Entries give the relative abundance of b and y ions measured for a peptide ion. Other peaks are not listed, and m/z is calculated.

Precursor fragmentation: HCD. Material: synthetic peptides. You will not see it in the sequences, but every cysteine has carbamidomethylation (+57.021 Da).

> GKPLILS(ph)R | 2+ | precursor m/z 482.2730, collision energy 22
186.124 100 b2; 778.422 98 y6; 389.715 53 y6++; 509.345 6 b5;
568.285 5 y4; 175.119 4 y1; 342.117 3 y2; 396.261 3 b4;
455.201 3 y3; 622.429 3 b6; 283.176 2 b3

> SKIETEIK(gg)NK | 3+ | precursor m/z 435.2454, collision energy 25
503.294 100 y3; 688.351 64 b6; 616.378 54 y4; 261.156 41 y2;
216.134 19 b2; 308.692 15 y4++; 458.261 14 b4; 801.435 13 b7;
745.420 12 y5; 344.679 11 b6++; 846.468 8 y6; 329.218 7 b3;
147.113 6 y1; 544.801 5 y8++; 280.158 4 b5++; 423.738 3 y6++;
252.150 2 y3++; 522.290 2 b8++; 608.848 2 y9++; 975.511 2 y7

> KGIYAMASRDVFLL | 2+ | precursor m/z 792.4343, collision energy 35
1122.598 100 y10; 1051.560 91 y9; 1285.661 89 y11; 299.208 77 b3;
596.811 74 b11++; 547.277 70 b10++; 670.345 70 b12++; 920.520 53 y8;
186.124 50 b2; 462.271 41 b4; 533.308 38 b5; 726.887 32 b13++;
245.186 30 y2; 849.483 27 y7; 1192.614 23 b11; 1455.766 18 y13;
132.102 14 y1; 664.349 14 b6; 1093.546 14 b10; 1339.683 12 b12;
1398.745 9 y12; 735.386 8 b7; 762.451 8 y6; 489.763 3 b9++;
978.519 3 b9

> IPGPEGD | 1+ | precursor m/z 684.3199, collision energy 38
571.236 100 y6; 417.162 33 y4; 474.183 21 y5; 211.144 7 b2;
494.261 3 b5; 134.045 2 y1; 268.166 2 b3; 551.282 2 b6;
320.109 1 y3

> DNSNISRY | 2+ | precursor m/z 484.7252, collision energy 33
425.214 100 y3; 739.373 75 y6; 538.298 58 y4; 652.341 44 y5;
230.077 42 b2; 338.182 15 y2; 182.081 13 y1; 317.109 7 b3;
431.152 3 b4; 544.236 2 b5; 787.369 2 b7